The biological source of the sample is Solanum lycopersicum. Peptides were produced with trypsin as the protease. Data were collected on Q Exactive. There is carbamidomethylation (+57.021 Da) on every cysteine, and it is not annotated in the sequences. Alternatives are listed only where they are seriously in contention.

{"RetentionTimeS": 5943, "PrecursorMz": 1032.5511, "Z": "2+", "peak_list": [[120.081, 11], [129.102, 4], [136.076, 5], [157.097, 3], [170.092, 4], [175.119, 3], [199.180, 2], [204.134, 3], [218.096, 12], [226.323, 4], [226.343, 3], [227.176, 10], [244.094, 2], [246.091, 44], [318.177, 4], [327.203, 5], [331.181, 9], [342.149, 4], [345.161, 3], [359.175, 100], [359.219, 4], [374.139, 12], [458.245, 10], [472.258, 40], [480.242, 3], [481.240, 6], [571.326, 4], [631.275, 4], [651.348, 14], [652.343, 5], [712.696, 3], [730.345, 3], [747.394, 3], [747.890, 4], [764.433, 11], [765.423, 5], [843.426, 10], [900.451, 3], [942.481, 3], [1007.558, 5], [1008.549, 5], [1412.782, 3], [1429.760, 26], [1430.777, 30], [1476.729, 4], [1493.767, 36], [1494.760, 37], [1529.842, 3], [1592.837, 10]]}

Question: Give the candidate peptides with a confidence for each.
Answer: NMIIVPEM[+15.9949]IGSVIGIYNGK
Confidence: 99%

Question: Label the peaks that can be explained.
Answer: 129.10 (y1-H2O), 136.08 (imm(Y)), 199.18 (internal II-CO), 204.13 (y2), 218.10 (a2), 227.18 (internal II), 246.09 (b2), 318.18 (y3), 331.18 (a3), 342.15 (b3-NH3), 359.18 (b3), 374.14 (internal PEM[+15.9949]), 472.26 (b4), 481.24 (y4), 571.33 (b5), 631.28 (internal PEM[+15.9949]IGS), 651.35 (y6), 747.39 (y14^2), 747.89 (y14^2 iso1), 764.43 (y7), 1007.56 (y10), 1429.76 (y14-CH4SO), 1476.73 (y14-NH3), 1493.77 (y14), 1494.76 (y14 iso1), 1592.84 (y15)

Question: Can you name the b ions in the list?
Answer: b2, b3, b4 and b5.

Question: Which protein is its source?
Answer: 40S ribosomal protein S15 (LOC101249784, A0A3Q7F5X2), residues 88 to 106.

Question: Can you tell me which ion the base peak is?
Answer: The peak at m/z 359.175 belongs to b3, i.e. the first 3 residues (NMI), charge 1+.